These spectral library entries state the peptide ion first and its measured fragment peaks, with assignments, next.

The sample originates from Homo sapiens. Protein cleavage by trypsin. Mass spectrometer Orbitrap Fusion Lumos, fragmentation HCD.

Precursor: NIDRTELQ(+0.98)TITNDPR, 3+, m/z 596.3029
[175.119, 3] y1,
[187.144, 6] int(TI-CO),
[200.139, 20] a2,
[213.087, 2] int(DP),
[215.139, 5] int(TI),
[228.134, 5] b2,
[243.134, 2] int(EL),
[255.145, 2] y2-NH3,
[272.172, 100] y2,
[326.172, 2],
[331.125, 5] int(TND),
[365.180, 2] b6 2+,
[387.199, 1] y3,
[421.723, 2] b7 2+,
[443.253, 2],
[444.259, 4],
[486.243, 4] b8 2+,
[501.242, 9] y4,
[519.251, 2],
[527.762, 8] b9-H2O 2+,
[536.768, 5] b9 2+,
[570.307, 6],
[584.302, 2] b10-H2O 2+,
[602.290, 50] y5,
[615.310, 2],
[634.828, 2] b11-H2O 2+,
[643.834, 3] b11 2+,
[708.379, 2],
[712.327, 3] b6-NH3,
[715.374, 15] y6,
[729.353, 18] b6,
[732.277, 2],
[740.854, 2],
[744.353, 5],
[749.363, 3] b13-H2O 2+,
[757.912, 2],
[771.381, 3] y13-H2O 2+,
[771.882, 3] y13-H2O 2+ isotope,
[780.387, 12] y13 2+,
[797.349, 2],
[804.447, 2],
[816.421, 19] y7,
[825.412, 3] b7-NH3,
[827.390, 4],
[842.436, 19] b7,
[845.375, 2],
[857.510, 1],
[909.480, 2],
[917.528, 2],
[927.454, 2] y8-H2O,
[943.484, 2] a8,
[945.463, 5] y8,
[954.455, 1] b8-NH3,
[971.479, 26] b8,
[1012.490, 2],
[1028.503, 3],
[1044.532, 2] a9,
[1054.516, 19] b9-H2O,
[1072.526, 24] b9,
[1157.615, 2] a10,
[1167.600, 1] b10-H2O,
[1185.610, 5] b10,
[1270.591, 2],
[1288.601, 9]
Conf.: very high, 99%